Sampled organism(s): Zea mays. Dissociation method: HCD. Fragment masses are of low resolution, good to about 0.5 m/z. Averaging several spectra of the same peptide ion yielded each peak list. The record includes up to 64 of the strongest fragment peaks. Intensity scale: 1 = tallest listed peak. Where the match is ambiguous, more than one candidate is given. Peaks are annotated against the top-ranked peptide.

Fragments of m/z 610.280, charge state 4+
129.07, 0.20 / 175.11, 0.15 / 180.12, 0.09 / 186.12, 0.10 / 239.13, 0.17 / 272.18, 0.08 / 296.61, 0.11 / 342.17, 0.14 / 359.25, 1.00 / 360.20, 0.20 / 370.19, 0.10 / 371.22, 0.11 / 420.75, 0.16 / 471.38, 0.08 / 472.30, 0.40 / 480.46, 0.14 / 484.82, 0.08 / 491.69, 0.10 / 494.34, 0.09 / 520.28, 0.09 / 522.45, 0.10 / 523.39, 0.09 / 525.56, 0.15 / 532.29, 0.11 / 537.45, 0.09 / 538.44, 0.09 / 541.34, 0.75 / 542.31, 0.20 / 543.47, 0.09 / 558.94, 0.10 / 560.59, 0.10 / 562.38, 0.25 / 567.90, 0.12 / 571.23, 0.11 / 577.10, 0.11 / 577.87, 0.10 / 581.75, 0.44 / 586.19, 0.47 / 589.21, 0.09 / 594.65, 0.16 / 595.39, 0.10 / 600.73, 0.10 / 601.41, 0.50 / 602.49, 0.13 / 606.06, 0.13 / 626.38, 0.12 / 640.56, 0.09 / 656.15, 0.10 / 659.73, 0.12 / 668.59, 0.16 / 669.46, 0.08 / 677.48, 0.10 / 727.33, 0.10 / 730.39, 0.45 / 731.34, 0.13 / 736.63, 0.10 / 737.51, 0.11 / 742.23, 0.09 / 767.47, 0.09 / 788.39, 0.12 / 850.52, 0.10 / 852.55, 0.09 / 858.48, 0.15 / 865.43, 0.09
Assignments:
y1 175.11
y3 359.25
y4 472.30
y5 601.41
y6 730.39
y7 858.48
y11++ 668.59
b3 371.22
b3++ 186.12
b7 865.43
y3-NH3 342.17
b2-NH3 239.13
b5-H3PO4 541.34
b7-H3PO4 767.47
b10-H3PO4++ 567.90
precursor-H3PO4++++ 586.19
y3 isotope 360.20
b5-H3PO4 isotope 542.31
y5 isotope 602.49
y6 isotope 731.34
ID: VRDS[Phospho]TPETHEYGKQEEIPSR 0.50; alternatively VRDST[Phospho]PETHEYGKQEEIPSR 0.30; alternatively VRDSTPET[Phospho]HEYGKQEEIPSR 0.15